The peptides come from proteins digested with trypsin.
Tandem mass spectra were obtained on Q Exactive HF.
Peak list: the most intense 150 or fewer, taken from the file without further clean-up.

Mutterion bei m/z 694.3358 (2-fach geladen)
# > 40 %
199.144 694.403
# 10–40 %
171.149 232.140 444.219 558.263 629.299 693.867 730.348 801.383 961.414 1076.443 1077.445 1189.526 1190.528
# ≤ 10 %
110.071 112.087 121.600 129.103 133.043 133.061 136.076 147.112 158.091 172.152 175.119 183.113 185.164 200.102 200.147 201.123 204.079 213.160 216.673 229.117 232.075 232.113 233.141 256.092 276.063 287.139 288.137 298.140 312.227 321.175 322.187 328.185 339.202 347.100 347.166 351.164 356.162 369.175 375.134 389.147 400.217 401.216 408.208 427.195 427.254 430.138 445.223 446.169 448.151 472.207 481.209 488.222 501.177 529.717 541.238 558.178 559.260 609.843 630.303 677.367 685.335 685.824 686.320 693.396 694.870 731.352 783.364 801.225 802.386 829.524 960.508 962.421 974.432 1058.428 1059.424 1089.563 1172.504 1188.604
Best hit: VVIDC[Carbamidomethyl]ATANPDGR (low); alternatively VVLDC[Carbamidomethyl]ATANPDGR (low)
The I/L forms fit the peaks equally well.
Neutral mass: 1386.657 Da
Annotation for the leading candidate:
- Imm-R-NH3, 112.087
- Imm-C(cam), 133.043
- y1-NH3, 158.091
- a2, 171.149
- a2 13C, 172.152
- y1, 175.119
- int VI-CO, 185.164
- b2, 199.144
- b2 13C, 200.147
- int ID-CO, 201.123
- int C[Carbamidomethyl]A-CO, 204.079
- int VI, 213.160
- int ID, 229.117
- int C[Carbamidomethyl]A, 232.075
- y2, 232.140
- y2 13C, 233.141
- int DC[Carbamidomethyl], 276.063
- b3, 312.227
- int VID, 328.185
- int DC[Carbamidomethyl]A, 347.100
- y3, 347.166
- int IDC[Carbamidomethyl], 389.147
- y4-NH3, 427.195
- b4, 427.254
- y4, 444.219
- y4 13C, 445.223
- int DC[Carbamidomethyl]AT, 448.151
- y9-H2O^2, 472.207
- y9^2, 481.209
- y10-H2O^2, 529.717
- y5-NH3, 541.238
- y5, 558.263
- y6, 629.299
- y6 13C, 630.303
- prec-H2O^2, 685.335
- prec-NH3^2, 685.824
- prec-NH3^2 13C, 686.320
- y7, 730.348
- y7 13C, 731.352
- y8, 801.383
- y8 13C, 802.386
- y9, 961.414
- y9 13C, 962.421
- y10-H2O, 1058.428
- y10-H2O 13C, 1059.424
- y10, 1076.443
- y10 13C, 1077.445
- y11-NH3, 1172.504
- y11, 1189.526
- y11 13C, 1190.528